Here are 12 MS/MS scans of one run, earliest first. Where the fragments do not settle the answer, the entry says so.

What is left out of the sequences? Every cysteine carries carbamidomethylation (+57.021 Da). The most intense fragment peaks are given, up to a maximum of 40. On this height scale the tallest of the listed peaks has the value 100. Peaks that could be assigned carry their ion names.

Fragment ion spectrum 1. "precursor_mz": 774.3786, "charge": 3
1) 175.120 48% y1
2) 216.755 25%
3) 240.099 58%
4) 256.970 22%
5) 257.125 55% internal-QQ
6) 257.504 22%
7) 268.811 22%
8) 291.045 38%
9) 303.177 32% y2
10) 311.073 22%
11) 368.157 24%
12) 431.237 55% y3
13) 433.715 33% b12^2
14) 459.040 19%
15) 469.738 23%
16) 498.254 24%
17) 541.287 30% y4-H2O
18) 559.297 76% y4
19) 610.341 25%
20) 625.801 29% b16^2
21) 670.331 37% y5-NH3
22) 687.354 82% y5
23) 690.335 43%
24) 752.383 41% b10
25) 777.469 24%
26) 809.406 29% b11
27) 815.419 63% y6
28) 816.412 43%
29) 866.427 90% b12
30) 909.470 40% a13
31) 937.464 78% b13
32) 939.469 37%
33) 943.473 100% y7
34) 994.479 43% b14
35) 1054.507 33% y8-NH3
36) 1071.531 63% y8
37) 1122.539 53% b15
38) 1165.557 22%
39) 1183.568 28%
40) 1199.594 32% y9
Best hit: RPGAGGAAGGGGAGQQQQQQQQQR
Reliability: 99%

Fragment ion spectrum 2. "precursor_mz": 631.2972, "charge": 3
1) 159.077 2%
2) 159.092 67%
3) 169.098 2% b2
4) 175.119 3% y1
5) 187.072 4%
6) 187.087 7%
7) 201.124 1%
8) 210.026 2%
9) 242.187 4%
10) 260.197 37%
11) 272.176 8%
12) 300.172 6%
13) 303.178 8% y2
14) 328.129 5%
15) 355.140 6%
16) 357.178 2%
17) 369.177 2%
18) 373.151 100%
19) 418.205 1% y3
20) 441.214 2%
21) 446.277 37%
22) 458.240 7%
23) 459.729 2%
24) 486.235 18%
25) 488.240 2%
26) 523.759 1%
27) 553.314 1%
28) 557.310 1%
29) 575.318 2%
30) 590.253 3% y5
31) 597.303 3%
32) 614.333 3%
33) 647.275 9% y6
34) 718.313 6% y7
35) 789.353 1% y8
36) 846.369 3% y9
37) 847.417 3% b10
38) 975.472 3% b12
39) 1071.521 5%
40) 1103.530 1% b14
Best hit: APPPPMAGAGAGAGAAGGDDQR
Reliability: 90%

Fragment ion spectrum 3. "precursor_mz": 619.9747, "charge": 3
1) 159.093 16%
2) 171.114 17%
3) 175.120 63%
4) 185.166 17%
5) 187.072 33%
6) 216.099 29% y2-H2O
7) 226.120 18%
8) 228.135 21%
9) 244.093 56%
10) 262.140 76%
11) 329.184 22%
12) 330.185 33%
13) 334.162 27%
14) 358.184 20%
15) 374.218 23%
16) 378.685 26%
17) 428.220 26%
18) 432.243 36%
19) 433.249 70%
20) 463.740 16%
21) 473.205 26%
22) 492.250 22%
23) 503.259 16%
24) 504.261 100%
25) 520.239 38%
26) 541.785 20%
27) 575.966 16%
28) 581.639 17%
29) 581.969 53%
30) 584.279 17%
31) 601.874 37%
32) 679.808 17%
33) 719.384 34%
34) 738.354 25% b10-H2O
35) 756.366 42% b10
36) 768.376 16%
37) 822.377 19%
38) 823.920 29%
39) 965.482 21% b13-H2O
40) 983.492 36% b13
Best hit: QAGAAAGTGAVAGVAAGAGAGSQS
Reliability: 60%

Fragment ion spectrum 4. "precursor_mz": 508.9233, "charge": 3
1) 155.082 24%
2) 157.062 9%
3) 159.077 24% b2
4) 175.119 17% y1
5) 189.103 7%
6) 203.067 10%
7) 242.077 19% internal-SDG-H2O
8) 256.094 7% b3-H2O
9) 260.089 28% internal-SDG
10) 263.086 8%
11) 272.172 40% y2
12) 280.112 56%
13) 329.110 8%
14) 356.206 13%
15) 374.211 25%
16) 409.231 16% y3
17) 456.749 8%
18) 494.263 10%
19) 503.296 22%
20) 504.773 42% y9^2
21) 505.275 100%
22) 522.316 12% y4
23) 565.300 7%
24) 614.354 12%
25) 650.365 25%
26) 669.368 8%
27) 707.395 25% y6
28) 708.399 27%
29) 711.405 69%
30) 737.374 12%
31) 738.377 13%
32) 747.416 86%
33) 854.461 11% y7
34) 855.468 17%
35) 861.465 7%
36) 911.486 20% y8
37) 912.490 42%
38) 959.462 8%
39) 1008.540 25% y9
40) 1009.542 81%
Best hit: ASDGSVPGFGQLHPR
Reliability: 99%

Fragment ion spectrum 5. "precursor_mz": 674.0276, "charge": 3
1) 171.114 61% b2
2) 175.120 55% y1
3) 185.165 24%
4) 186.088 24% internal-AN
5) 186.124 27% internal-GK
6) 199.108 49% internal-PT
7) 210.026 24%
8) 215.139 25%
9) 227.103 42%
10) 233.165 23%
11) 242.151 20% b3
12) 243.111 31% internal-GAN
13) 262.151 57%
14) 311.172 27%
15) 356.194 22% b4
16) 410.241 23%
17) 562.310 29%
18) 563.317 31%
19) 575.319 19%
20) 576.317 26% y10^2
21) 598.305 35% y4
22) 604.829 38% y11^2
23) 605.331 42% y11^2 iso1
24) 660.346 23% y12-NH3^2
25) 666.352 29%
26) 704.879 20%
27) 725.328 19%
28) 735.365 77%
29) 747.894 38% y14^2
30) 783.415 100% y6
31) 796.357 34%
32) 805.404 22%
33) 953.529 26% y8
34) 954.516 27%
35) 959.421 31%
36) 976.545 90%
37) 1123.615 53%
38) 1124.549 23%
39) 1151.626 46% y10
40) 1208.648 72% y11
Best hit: LGANVASAQGPTGLGKYLM[Oxidation]R
Reliability: 99%

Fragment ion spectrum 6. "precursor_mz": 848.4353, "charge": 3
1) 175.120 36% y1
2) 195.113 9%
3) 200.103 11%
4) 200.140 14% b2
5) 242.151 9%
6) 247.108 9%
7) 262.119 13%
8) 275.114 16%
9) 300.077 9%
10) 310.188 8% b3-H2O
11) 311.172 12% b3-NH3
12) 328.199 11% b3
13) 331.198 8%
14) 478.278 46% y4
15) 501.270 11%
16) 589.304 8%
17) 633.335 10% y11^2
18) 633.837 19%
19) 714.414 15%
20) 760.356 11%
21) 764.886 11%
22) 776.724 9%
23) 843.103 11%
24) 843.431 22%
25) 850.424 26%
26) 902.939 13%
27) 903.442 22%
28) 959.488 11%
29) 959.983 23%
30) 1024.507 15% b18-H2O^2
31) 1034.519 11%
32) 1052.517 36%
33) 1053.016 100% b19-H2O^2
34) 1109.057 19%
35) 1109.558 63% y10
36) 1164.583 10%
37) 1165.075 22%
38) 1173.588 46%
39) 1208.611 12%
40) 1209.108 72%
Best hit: KAQLGEIFEFDRSTLQSDGVFR
Reliability: 90%

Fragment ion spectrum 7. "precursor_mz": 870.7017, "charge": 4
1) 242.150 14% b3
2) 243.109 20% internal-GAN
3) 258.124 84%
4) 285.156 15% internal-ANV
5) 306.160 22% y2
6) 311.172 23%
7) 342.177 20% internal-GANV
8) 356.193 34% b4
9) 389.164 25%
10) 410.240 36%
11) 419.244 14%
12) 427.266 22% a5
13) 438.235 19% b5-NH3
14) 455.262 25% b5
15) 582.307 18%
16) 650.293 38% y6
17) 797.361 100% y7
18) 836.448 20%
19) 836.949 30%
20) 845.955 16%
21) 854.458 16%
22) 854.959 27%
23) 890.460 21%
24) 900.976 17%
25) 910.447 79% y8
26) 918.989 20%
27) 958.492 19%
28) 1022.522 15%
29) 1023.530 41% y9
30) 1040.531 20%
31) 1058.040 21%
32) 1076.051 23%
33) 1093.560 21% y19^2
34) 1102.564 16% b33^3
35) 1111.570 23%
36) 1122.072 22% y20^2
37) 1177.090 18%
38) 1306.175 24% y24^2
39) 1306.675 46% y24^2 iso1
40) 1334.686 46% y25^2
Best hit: LGANVASAQGPTGLGKYLMRSPTGEIIFGGETMR
Reliability: 90%

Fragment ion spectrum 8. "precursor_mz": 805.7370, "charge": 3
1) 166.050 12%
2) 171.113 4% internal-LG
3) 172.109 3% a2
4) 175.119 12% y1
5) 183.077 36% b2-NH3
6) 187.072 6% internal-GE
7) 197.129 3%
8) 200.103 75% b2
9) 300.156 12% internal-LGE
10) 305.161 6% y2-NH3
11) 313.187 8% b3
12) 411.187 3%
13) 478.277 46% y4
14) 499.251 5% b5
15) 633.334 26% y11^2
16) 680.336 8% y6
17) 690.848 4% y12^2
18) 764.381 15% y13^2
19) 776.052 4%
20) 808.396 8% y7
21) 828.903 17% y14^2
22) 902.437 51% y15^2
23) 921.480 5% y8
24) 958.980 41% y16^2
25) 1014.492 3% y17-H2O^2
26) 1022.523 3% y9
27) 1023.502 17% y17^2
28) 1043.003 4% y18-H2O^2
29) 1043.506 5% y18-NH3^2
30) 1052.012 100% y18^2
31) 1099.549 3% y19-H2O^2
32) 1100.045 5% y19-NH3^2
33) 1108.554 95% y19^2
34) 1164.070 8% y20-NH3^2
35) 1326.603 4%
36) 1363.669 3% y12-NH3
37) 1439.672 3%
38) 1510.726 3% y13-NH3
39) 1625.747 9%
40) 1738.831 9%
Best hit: AQLGEIFEFDRSTLQSDGVFR
Reliability: 99%

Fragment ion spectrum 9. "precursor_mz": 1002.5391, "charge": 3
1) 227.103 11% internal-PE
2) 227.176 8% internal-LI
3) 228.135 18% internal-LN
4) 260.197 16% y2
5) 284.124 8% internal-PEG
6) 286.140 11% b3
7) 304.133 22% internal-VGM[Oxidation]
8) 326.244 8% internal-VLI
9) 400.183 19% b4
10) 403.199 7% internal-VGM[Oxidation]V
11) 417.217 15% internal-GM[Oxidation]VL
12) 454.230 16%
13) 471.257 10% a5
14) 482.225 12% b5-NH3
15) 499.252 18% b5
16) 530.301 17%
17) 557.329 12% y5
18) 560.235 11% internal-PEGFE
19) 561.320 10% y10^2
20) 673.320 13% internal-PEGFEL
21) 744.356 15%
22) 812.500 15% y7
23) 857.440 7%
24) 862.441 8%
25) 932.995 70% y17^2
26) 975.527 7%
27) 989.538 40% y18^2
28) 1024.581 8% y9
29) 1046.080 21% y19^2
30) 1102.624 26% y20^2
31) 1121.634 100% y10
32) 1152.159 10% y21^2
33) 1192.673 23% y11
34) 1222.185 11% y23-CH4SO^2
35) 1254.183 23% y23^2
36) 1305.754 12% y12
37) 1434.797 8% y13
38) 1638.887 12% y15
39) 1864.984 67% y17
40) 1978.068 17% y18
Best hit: GDLNVGM[Oxidation]VLILPEGFELAPPDRVPAEIK
Reliability: 99%

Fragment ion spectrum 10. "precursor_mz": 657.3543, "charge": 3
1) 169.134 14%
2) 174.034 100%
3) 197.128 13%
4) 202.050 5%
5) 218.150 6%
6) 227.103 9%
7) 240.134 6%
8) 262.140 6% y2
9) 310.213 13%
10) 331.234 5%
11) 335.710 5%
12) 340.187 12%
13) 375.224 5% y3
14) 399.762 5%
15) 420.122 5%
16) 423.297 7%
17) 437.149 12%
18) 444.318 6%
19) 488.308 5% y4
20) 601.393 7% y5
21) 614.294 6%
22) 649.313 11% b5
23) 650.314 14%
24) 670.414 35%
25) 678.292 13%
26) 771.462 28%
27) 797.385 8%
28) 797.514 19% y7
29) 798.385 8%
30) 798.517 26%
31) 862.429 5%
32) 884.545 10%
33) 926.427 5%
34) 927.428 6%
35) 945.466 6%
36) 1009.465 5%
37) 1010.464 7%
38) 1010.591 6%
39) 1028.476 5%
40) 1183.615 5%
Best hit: RM[Oxidation]PTFFETFPVLLLDK
Reliability: 90%

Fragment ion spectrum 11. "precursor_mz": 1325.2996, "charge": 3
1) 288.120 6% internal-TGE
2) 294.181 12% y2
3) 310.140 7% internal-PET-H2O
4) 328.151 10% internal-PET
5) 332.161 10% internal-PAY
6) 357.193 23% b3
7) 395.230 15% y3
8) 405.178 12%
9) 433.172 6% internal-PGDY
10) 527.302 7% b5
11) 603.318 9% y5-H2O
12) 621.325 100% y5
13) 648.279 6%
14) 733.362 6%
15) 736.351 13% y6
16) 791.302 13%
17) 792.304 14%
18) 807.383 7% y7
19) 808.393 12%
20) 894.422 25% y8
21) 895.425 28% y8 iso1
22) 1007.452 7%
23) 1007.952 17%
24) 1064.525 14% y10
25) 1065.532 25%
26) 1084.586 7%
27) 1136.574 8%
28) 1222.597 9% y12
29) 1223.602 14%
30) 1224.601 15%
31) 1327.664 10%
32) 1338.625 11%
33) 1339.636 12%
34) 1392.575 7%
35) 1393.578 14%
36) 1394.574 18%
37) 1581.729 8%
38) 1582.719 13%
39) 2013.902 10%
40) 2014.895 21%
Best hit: GLWLGPLSGTTPAYLTGEFPGDYGWDSAGLSADPETFK
Reliability: 90%

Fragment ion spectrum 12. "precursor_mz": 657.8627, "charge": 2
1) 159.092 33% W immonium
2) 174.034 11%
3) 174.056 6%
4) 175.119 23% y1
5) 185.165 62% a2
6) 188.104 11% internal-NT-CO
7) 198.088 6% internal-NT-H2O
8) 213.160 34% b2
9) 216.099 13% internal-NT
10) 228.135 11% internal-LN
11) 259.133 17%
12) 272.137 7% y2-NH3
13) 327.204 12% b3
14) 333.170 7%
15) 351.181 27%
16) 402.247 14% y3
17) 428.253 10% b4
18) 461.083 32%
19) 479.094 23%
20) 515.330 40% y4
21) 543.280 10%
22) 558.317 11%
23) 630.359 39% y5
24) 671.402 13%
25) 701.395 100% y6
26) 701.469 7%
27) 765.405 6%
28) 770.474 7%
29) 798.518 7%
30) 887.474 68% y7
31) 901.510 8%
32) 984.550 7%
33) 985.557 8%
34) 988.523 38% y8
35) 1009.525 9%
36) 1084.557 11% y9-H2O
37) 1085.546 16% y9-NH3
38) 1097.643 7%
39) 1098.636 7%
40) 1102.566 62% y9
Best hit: VLNTWADIINR
Reliability: 99%
Likely co-fragmented peptide: WSASM[Oxidation]MVLM[Oxidation]MVLHVFR, charge 3, m/z 657.32; its peaks: y4 558.317, y5 671.402, y6 770.474, y7 901.510

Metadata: Material from Chlamydomonas reinhardtii was analysed. Mildly lysed cells crosslinked with DMTMM, thylakoids purified and separated by BN-PAGE; LHL4 bands excised, re-crosslinked, in-gel digested; 180 min LC gradient, Orbitrap Exploris 480, stepped HCD, charge 3-8. Protein digestion was performed with trypsin. Analysis was carried out on Orbitrap Exploris 480.